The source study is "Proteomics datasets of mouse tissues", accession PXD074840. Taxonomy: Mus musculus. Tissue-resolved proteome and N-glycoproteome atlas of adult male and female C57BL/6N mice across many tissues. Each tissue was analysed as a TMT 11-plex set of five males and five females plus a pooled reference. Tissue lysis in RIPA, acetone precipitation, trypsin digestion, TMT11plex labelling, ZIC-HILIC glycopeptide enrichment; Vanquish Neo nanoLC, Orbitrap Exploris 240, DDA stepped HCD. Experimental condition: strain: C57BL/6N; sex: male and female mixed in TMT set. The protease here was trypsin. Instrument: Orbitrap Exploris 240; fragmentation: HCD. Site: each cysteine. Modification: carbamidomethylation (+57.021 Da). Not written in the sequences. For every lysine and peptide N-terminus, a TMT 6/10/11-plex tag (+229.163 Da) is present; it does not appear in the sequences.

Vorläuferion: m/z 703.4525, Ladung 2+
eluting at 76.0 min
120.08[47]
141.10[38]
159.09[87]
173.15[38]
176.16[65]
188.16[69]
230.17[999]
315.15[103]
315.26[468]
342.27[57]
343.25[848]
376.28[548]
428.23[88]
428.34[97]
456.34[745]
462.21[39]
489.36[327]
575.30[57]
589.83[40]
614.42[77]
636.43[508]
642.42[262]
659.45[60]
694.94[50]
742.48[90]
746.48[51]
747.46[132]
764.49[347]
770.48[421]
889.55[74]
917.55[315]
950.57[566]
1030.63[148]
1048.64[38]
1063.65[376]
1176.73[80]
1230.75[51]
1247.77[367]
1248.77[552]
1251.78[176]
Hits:
* IIWQFIK (confident, 99%)
Modifications: only the fixed ones | Formula: C65[13C]8H114N12[15N]2O13 | Calculated monoisotopic mass: 1404.8899 Da | Mass error: +0.4 ppm | Measured neutral mass: 1404.890 Da | Residues whose order the peaks leave open: none
Fragment assignments: 376.28 is y1, 489.36 is y2, 636.43 is y3, 764.49 is y4, 950.57 is y5, 1063.65 is y6, 343.25 is b1, 456.34 is b2, 642.42 is b3, 770.48 is b4, 917.55 is b5, 1030.63 is b6, 746.48 is y4-H2O, 747.46 is y4-NH3, 315.26 is a1, 428.34 is a2, 614.42 is a3, 742.48 is a4, 889.55 is a5, 694.94 is precursor-NH3(2+), 315.15 is internal WQ, 428.23 is internal IWQ, 462.21 is internal WQF, 575.30 is internal IWQF, 120.08 is immonium F, 159.09 is immonium W, 230.17 is tag ion